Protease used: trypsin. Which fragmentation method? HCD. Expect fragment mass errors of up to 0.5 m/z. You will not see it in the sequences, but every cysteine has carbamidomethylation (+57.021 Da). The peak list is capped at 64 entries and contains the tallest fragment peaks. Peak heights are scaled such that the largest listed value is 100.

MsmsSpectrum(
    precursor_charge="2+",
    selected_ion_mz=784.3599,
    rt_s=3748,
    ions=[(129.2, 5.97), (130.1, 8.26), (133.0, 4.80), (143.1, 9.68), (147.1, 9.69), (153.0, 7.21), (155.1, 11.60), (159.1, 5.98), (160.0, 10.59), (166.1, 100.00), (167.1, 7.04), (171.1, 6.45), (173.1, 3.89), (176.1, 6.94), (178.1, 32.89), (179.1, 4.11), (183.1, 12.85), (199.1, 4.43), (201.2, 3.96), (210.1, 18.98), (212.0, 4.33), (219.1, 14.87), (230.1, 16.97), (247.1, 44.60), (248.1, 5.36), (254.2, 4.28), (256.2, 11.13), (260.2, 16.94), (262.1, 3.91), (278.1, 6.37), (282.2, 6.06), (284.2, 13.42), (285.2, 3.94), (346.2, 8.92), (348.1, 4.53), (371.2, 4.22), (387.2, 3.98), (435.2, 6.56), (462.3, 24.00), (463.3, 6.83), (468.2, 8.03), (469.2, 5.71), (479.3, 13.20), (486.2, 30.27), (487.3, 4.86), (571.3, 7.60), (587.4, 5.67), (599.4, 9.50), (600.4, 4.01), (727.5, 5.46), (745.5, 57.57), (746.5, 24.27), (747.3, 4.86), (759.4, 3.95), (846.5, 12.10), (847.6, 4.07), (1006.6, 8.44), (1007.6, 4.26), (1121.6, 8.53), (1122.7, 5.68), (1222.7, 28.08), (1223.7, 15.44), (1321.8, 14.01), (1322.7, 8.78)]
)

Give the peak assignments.
y1 +K 147.1
y2 +I 260.2
y4 +SD 462.3
y6 +PW 745.5
y7 +T 846.5
y8 +C 1006.6
y9 +D 1121.6
y10 +T 1222.7
y11 +V 1321.8
b2 +VM(+15.99) 247.1
b3 +V 346.2
y1-18 129.2
y1-17 130.1
y6-18 727.5
b2-17 230.1
a2 219.1
imm(W) 159.1
y4 M+1 463.3
y6 M+1 746.5
y7 M+1 847.6
y8 M+1 1007.6
y9 M+1 1122.7
y10 M+1 1223.7
y11 M+1 1322.7

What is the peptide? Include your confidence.
VM(+15.99)VTDCTPWSDIK (99%)

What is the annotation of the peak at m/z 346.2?
m/z 346.2 is assigned as b3, that is, the first 3 residues (VMV), charge 1+.

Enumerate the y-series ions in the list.
y1, y2, y4, y6, y7, y8, y9, y10 and y11.